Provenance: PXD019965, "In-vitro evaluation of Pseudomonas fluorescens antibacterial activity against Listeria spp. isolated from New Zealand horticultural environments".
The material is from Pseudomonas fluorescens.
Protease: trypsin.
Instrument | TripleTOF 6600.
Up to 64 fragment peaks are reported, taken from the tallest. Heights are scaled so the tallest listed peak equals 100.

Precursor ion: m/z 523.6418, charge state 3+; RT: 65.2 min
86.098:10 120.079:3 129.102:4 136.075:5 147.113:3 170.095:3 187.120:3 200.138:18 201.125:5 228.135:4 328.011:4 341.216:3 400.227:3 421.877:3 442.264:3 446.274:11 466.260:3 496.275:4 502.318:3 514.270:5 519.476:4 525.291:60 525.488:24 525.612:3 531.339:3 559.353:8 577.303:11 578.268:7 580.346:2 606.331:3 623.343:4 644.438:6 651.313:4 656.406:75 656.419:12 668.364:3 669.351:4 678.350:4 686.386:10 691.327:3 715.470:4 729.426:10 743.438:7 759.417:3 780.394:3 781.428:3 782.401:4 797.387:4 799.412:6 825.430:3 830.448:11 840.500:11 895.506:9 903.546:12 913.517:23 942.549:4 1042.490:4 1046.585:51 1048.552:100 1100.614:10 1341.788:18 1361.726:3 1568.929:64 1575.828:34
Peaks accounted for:
y4 446.274
y5 +I 559.353
y6 +P 656.406
y7 +S 743.438
y8 +P 840.500
y10 +PY 1100.614
y12 +IK 1341.788
b2 +NI 228.135
b3 +I 341.216
b6 +KPY 729.426
b8 +PS 913.517
y11-NH3^2 606.331
b8-H2O 895.506
a2 200.138
imm L/I 86.098
imm Y 136.075
Top hit: NIIKPYPSPIITGR - 0.50 / NIIKPYPSPLITGR - 0.50
Mass alone cannot separate the I and L versions.
Measured neutral mass: 1567.904 Da